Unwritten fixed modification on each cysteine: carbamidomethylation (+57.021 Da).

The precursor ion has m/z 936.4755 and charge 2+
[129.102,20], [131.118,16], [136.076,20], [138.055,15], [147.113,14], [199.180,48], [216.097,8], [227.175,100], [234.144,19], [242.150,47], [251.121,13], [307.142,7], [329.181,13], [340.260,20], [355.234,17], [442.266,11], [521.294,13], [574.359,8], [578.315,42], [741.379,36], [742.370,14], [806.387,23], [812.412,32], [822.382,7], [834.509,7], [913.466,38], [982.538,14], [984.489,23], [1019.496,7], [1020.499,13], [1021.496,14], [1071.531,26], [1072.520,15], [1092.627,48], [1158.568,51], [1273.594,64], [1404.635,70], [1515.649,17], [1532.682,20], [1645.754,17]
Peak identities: y1 = 147.113, y2 = 234.144, y5 = 521.294, y6 = 578.315, y7 = 741.379, y8 = 812.412, y9 = 913.466, y10 = 984.489, y11 = 1071.531, y12 = 1158.568, y13 = 1273.594, y14 = 1404.635, y15 = 1532.682, y16 = 1645.754, b2 = 227.175, b3 = 340.260, y1-H2O = 129.102, y15-NH3 = 1515.649, a2 = 199.180, internal-LQ = 242.150, internal-LLQ = 355.234, immonium Y = 136.076
Suggested sequence: LLLQMDSSATAYGSTVSK - 99%
Elemental formula: C80H134N20O29S
Backbone bonds with an ion: 14 of 17
Protein match: Apolipoprotein B-100 (APOB, P04114)
Location: 1146-1163
Organism: Homo sapiens

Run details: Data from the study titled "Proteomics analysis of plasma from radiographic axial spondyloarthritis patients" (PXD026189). The sample derives from Homo sapiens. Sample details: material: depleted plasma; time: baseline; treatment: none (pre-treatment); clinical group: axial spondyloarthritis, non-responder. Cleavage enzyme: trypsin. The instrument was Q Exactive HF.